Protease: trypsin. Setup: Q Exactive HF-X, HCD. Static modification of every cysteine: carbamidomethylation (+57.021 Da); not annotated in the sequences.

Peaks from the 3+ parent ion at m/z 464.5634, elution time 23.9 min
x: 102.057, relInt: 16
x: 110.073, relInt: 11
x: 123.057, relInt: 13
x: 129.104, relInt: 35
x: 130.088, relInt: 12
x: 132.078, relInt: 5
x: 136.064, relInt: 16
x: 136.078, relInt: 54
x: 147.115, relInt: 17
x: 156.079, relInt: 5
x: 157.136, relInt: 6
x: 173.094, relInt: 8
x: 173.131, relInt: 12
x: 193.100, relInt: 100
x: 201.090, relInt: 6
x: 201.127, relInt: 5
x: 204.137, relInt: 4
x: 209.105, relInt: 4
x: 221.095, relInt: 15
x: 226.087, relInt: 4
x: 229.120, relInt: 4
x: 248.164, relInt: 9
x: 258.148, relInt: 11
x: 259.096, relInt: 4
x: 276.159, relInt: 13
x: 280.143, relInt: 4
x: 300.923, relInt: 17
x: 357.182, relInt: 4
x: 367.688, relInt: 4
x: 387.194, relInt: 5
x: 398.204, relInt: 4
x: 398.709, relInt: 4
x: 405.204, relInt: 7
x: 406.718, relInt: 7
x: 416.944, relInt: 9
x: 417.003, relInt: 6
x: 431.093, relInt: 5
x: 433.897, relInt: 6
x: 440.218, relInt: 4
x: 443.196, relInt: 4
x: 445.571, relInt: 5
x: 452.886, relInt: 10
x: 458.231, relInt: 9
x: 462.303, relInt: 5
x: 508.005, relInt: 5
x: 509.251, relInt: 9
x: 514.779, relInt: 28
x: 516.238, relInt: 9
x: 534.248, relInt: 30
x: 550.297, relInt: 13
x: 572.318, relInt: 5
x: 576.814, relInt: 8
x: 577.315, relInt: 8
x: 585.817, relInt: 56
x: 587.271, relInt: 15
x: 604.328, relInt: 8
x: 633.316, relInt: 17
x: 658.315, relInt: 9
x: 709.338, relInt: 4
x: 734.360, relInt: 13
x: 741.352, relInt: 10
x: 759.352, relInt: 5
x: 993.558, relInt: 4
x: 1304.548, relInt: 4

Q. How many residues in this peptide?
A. Its length is 12 residues.

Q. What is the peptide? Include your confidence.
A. KAEEEATVEEEK [0.99]

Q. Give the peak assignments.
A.
- y1 +K, 147.12
- y2 +E, 276.16
- y3 +E, 405.20
- y4 +E, 534.25
- y5 +V, 633.32
- y6 +T, 734.36
- y6++, 367.69
- b4, 458.23
- b5 +E, 587.27
- b6 +A, 658.32
- b7 +T, 759.35
- y1-H2O, 129.10
- y1-NH3, 130.09
- y2-H2O, 258.15
- y3-H2O, 387.19
- y4-H2O, 516.24
- b4-H2O, 440.22
- b7-H2O, 741.35
- immonium E, 102.06